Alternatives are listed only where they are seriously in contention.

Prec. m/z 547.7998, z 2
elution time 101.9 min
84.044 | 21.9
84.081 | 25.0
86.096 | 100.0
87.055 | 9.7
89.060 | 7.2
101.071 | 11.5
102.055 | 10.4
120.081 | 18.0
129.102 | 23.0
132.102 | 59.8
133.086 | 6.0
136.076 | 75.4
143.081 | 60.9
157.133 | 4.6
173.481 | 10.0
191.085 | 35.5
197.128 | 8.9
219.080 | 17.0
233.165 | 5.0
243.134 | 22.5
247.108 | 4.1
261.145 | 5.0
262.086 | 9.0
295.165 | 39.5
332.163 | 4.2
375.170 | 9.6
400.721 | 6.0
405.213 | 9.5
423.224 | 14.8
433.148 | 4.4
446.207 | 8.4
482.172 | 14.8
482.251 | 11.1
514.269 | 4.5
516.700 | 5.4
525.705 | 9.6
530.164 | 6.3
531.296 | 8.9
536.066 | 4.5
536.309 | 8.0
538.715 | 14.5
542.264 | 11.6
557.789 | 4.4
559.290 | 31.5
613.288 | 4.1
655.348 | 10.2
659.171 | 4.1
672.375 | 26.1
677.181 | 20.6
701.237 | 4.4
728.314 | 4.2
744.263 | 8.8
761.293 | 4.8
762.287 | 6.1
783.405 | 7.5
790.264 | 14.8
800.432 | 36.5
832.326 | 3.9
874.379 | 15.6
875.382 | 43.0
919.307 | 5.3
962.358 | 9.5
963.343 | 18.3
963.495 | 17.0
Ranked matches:
* SLMNILQYL 70%
* ALM(ox)NLIQYI 20%
Fragment assignments (best match):
immonium Q-NH3 84.044
immonium L/I 86.096
immonium N 87.055
immonium Q 101.071
y1 132.102
immonium Y 136.076
y2 295.165
b3 332.163
y3-H2O 405.213
y3 423.224
b4 446.207
a5 531.296
y4 536.309
b5-NH3 542.264
b5 559.290
b6-NH3 655.348
b6 672.375
b7-NH3 783.405
b7 800.432
b8 963.495

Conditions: Source species: Homo sapiens. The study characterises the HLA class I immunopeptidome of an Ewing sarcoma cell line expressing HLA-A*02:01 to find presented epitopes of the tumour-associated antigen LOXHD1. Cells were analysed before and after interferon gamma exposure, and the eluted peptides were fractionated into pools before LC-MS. Recorded for this sample: run type: fraction series; strain: SK-N-MC expressing HLA-A*02:01; material: cells; health: Ewing sarcoma; treatment: interferon gamma; dose: 100 IU/mL; time: 24 h; extract: HLA class I peptides (bb7.2 immunoprecipitation); fraction: 10. The workflow contained no protease digestion step. Data were collected with HCD fragmentation on Orbitrap Fusion.